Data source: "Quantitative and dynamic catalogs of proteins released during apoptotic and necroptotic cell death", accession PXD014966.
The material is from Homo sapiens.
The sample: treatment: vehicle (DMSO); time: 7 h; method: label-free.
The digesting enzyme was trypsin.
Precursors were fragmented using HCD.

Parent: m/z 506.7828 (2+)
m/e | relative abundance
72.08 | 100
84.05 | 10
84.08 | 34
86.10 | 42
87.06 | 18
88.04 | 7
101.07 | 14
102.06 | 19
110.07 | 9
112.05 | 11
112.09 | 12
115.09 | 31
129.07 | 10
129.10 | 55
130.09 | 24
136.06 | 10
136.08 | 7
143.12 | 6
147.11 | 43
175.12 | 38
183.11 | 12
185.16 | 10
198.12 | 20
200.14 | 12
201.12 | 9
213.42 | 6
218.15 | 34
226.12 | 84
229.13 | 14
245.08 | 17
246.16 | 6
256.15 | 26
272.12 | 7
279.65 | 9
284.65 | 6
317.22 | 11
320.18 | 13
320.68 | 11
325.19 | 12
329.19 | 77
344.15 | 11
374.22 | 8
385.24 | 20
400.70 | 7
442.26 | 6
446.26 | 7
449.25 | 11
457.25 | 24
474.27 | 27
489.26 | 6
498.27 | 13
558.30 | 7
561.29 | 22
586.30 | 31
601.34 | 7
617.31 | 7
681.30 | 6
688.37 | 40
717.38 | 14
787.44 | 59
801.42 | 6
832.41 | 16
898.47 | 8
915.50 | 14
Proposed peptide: PQVSNIQAR 99%
Mods: none
Calculated monoisotopic mass: 1011.5461 Da
Mass error: +4.8 ppm
Share of listed intensity explained: 42%
Backbone bonds with an ion: 7 of 8
Protein's organism: Homo sapiens
Observed mass: 1011.551 Da
Labelled peaks:
72.08: imm V
84.05: imm Q-NH3
86.10: imm L/I
87.06: imm N
101.07: imm Q
112.09: imm R-NH3
175.12: y(1)
198.12: a(2)
226.12: b(2)
229.13: y(2)-NH3
246.16: y(2)
325.19: b(3)
374.22: y(3)
449.25: y(8)-H2O(2+)
498.27: p-NH3(2+)
601.34: y(5)
688.37: y(6)
787.44: y(7)
898.47: y(8)-NH3
915.50: y(8)